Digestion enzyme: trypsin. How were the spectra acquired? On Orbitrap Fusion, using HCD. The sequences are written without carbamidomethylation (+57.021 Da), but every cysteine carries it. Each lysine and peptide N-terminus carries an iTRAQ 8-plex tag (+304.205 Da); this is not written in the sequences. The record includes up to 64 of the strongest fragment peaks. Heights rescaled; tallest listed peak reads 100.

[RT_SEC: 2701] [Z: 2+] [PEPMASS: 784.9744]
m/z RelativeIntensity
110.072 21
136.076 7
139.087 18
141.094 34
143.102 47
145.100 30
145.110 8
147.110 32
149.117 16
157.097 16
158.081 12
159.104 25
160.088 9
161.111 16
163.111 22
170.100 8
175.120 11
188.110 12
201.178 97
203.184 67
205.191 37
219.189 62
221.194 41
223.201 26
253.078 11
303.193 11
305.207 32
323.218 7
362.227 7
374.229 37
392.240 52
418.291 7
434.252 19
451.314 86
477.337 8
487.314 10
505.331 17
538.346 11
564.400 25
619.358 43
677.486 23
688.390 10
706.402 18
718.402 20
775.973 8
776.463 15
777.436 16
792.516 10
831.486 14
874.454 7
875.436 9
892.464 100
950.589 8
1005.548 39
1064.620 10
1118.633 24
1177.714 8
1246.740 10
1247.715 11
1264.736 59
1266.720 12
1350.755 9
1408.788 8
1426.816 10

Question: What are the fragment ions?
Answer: 451.314: y(1), 564.400: y(2), 677.486: y(3), 792.516: y(4), 950.589: y(6), 1064.620: y(7), 1177.714: y(8), 392.240: b(1), 505.331: b(2), 706.402: b(4), 777.436: b(5), 892.464: b(6), 1005.548: b(7), 1118.633: b(8), 487.314: b(2)-H2O, 688.390: b(4)-H2O, 874.454: b(6)-H2O, 875.436: b(6)-NH3, 477.337: a(2), 775.973: prec-H2O^2, 776.463: prec-NH3^2

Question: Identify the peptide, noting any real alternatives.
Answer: SLNSADLLK
Posterior probability: 99%
Next best: none